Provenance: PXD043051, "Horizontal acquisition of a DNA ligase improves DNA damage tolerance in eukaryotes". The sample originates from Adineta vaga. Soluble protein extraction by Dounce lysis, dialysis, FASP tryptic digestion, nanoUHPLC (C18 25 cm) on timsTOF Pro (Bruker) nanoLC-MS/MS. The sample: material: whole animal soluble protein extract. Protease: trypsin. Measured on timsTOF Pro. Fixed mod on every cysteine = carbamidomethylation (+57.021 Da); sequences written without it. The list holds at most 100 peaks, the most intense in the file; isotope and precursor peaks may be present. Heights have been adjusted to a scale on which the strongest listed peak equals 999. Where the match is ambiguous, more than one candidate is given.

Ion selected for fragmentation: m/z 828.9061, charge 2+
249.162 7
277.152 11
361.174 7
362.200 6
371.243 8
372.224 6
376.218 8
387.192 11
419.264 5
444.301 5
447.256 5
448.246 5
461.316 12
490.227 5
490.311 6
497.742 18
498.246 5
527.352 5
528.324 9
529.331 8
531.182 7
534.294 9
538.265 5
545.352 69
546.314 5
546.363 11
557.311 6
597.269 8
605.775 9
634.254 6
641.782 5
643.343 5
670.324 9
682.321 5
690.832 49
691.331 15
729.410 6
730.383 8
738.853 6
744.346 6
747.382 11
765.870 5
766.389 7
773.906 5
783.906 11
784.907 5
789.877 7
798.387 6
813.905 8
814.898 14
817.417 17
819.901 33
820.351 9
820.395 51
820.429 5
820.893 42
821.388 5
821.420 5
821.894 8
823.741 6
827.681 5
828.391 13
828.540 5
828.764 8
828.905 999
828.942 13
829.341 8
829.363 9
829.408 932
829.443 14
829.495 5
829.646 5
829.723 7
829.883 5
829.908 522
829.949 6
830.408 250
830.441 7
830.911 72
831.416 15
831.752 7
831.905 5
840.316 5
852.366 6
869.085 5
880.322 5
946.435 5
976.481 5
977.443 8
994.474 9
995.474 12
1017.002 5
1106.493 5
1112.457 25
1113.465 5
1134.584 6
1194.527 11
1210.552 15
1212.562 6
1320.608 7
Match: YIGLSECSSDTIRR
Chance of being right: 0.60
Alternatives: YIGLSECSSDTLRR (confidence 0.30); YLGLSECSSDTLRR (confidence 0.10)
Annotated peaks (top candidate):
249.16,a2
277.15,b2
371.24,int. TIR
419.26,a4
444.30,y3
447.26,b4
497.74,y8(2+)
498.25,y8(2+) 13C
528.32,y4-NH3
534.29,b5
545.35,y4
597.27,y10-NH3(2+)
605.78,y10(2+)
643.34,y5-NH3
682.32,y12-NH3(2+)
690.83,y12(2+)
691.33,y12(2+) 13C
729.41,y6-H2O
730.38,y6-NH3
738.85,y13-NH3(2+)
747.38,y13(2+)
817.42,y7-NH3
819.90,prec-H2O(2+)
820.40,prec-NH3(2+)
820.89,prec-NH3(2+) 13C
821.39,prec-NH3(2+) 13C2
821.89,prec-NH3(2+) 13C3
828.91,prec(2+)
976.48,y8-H2O
977.44,y8-NH3
994.47,y8
1106.49,y9-NH3
1112.46,b10
1113.47,b10 13C
1210.55,y10